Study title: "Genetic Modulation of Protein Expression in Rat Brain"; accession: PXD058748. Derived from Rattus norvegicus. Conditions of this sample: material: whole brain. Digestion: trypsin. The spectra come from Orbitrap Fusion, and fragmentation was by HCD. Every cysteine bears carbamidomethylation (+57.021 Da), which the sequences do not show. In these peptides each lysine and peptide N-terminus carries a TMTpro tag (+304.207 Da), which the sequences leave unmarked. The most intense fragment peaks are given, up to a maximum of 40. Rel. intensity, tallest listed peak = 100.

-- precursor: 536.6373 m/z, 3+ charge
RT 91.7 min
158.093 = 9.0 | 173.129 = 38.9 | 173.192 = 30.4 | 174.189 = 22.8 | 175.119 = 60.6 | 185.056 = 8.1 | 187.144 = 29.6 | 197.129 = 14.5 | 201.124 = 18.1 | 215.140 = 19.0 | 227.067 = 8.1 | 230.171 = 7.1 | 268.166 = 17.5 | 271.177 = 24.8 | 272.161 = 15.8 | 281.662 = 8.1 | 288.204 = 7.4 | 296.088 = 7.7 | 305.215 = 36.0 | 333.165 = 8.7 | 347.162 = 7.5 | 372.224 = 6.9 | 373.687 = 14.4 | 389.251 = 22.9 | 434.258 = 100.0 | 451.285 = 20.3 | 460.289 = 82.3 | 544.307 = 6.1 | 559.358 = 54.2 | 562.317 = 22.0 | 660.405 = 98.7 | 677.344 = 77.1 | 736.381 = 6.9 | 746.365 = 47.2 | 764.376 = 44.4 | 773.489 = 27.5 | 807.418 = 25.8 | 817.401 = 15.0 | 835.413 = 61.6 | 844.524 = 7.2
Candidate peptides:
- EQDSALTVATLR [near certain]
Molecular formula: C62[13C]7H119N17[15N]2O24
Calculated monoisotopic mass: 1606.8851 Da
Precursor mass error: +3.1 ppm
Cleavages seen: 11 of 11
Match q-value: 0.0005
Measured neutral mass: 1606.890 Da
Marked peaks: y1+ at 175.12, y2+ at 288.20, y3+ at 389.25, y4+ at 460.29, y5+ at 559.36, y6+ at 660.41, y7+ at 773.49, y8+ at 844.52, b1+ at 434.26, b2+ at 562.32, b3+ at 677.34, b4+ at 764.38, b5+ at 835.41, y1-NH3+ at 158.09, y2-NH3+ at 271.18, y3-NH3+ at 372.22, b2-H2O+ at 544.31, b4-H2O+ at 746.37, b5-H2O+ at 817.40, a4+ at 736.38, a5+ at 807.42, int(TV-CO) at 173.13, int(LT-CO) at 187.14, int(LT-H2O) at 197.13, int(TV) at 201.12, int(LT) at 215.14, int(SAL) at 272.16, intact tag at 305.22